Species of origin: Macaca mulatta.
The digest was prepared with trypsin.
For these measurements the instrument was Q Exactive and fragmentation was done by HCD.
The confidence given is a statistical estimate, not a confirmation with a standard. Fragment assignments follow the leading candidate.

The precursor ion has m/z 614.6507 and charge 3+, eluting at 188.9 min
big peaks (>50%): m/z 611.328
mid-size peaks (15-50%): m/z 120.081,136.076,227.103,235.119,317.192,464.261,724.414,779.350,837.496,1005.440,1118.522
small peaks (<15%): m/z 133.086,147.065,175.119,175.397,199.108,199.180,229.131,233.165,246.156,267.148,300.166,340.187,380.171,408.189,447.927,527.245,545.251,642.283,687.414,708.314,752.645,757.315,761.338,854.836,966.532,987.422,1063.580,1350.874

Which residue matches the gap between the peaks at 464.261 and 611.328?
The separation is 147.067, consistent with phenylalanine (F) at residue mass 147.068.

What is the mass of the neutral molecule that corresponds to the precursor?
1840.930 Da, obtained as 3 × (m/z − 1.00728).

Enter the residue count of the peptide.
It contains 15 residues.

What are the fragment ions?
175.119 y1; 246.156 y2; 317.192 y3; 464.261 y4; 611.328 y5; 724.414 y6; 837.496 y7; 966.532 y8; 235.119 b2; 545.251 b4; 708.314 b5; 779.350 b6; 1005.440 b8; 1118.522 b9; 229.131 y2-NH3; 300.166 y3-NH3; 380.171 b3-H2O; 527.245 b4-H2O; 761.338 b6-H2O; 199.108 int PE-CO; 227.103 int PE; 340.187 int PEL; 408.189 int PYF; 120.081 immonium F; 136.076 immonium Y

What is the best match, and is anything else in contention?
{"HPYFYAPELLFFAAR": 0.99}

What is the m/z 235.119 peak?
What appears at m/z 235.119 is b2, namely the first 2 residues (HP), charge 1+.

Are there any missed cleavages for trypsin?
No missed sites.